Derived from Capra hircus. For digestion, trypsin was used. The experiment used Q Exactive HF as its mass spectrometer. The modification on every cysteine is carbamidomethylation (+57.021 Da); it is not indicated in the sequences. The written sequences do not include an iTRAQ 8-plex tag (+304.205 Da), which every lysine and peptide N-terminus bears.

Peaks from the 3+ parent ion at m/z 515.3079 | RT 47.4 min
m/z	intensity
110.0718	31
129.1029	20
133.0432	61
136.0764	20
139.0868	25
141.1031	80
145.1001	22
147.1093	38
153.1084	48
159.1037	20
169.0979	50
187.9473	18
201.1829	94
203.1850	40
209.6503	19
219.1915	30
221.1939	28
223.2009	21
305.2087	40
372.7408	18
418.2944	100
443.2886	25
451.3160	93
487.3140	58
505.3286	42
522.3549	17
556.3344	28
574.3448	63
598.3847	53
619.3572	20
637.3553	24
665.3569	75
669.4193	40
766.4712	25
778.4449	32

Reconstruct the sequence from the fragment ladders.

Charge 3+ and m/z 515.3079 put the neutral mass of the precursor at 1542.902 Da.

y ions in order from the C-terminus, measured from water plus a proton (19.018):
y1 451.3160: +432.2982 = K(+304.21)
y2 598.3847: +147.0687 = F
y3 669.4193: +71.0346 = A
y4 766.4712: +97.0519 = P
End of the y ladder to MH+: 777.44 = a stretch that the mass alone does not identify

b series (read from the N-terminus; start 1.007, a proton):
b1 418.2944: +417.2871 = L/I with the terminal +304.21
b2 505.3286: +87.0342 = S
b3 665.3569: +160.0283 = C(+57.02)
b4 778.4449: +113.0880 = L/I

This spectrum was matched to LSCLPAFK, which has a computed mass of 1542.905 Da. The steps do not tell L from I, so the letters chosen there are not shown by the ladders.

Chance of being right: 99%
Interpreted peaks: 451.3160 y1; 598.3847 y2; 669.4193 y3; 766.4712 y4; 418.2944 b1; 505.3286 b2; 665.3569 b3; 778.4449 b4; 487.3140 b2-H2O; 637.3553 a3; 133.0432 Imm-C(cam); 305.2087 whole tag